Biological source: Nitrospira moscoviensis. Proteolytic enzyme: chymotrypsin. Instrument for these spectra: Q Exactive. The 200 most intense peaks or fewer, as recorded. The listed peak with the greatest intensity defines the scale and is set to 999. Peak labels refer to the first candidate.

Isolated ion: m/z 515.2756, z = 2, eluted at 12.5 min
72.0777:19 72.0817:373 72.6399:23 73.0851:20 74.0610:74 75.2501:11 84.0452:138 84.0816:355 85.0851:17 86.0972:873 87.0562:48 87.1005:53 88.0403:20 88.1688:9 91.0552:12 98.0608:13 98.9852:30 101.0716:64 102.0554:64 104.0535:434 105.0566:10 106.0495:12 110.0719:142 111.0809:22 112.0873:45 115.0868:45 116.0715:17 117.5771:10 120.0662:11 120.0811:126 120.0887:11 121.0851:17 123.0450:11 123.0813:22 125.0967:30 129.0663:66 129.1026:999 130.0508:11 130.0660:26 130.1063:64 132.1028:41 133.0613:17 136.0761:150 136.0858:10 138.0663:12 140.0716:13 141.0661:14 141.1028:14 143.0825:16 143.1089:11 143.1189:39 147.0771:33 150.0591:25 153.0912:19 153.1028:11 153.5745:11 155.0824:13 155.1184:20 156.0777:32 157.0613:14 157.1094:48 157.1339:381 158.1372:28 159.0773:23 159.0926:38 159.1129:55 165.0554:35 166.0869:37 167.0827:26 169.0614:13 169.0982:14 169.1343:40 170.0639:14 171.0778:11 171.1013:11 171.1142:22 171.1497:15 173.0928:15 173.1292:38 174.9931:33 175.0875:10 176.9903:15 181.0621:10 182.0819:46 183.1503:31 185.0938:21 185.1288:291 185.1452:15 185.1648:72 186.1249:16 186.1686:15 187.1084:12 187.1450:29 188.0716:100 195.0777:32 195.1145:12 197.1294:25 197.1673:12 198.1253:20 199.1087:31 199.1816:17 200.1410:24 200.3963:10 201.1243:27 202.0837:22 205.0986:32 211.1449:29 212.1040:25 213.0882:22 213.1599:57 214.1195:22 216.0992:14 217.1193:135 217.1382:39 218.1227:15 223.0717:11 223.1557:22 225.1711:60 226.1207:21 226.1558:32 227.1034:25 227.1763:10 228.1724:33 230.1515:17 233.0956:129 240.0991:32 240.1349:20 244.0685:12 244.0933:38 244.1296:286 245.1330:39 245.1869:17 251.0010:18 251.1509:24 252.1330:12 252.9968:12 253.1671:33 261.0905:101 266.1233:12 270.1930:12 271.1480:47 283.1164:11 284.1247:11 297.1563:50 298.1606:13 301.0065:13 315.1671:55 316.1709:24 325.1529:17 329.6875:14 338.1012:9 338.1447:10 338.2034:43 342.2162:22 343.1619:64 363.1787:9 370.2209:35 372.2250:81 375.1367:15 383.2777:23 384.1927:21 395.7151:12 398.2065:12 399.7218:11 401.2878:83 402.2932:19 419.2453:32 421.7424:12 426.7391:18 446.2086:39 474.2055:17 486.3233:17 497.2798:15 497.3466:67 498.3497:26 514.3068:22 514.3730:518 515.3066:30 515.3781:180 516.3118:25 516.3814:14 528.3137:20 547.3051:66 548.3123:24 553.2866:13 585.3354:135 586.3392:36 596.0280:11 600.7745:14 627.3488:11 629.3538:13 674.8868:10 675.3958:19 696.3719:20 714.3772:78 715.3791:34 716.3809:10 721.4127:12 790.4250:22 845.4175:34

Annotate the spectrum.
y1 = 147.0771; y2 = 244.1296; y3 = 372.2250; y5 = 528.3137; y6 = 585.3354; y7 = 714.3772; y8 = 845.4175; b2 = 185.1288; y1-H2O = 129.0663; y1-NH3 = 130.0508; y2-H2O = 226.1207; y2-NH3 = 227.1034; y7-H2O = 696.3719; a2 = 157.1339; internal GGV = 214.1195; internal EGG = 244.0933; internal GGVK = 342.2162; internal EGGV = 343.1619; internal MEGG = 375.1367; immonium V = 72.0817; immonium E-H2O = 84.0452; immonium K-NH3 = 84.0816; immonium L/I = 86.0972; immonium Q = 101.0716; immonium E = 102.0554; immonium M = 104.0535; immonium V isotope = 73.0851; immonium K-NH3 isotope = 85.0851; immonium L/I isotope = 87.1005; immonium M isotope = 105.0566; a2 isotope = 158.1372; y2 isotope = 245.1330; y6 isotope = 586.3392; y7 isotope = 715.3791; y7 2nd isotope = 716.3809

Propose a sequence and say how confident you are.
{"ALMEGGVKPQ": "very high"}

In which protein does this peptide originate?
Uncharacterized protein (NITMOv2_1456, A0A0K2GAA6), residues 32 to 41.

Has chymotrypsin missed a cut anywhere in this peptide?
n = 1; after L2.

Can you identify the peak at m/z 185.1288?
m/z 185.1288: b2, the first 2 residues (AL), charge 1+.

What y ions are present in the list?
y1, y2, y3, y5, y6, y7 and y8.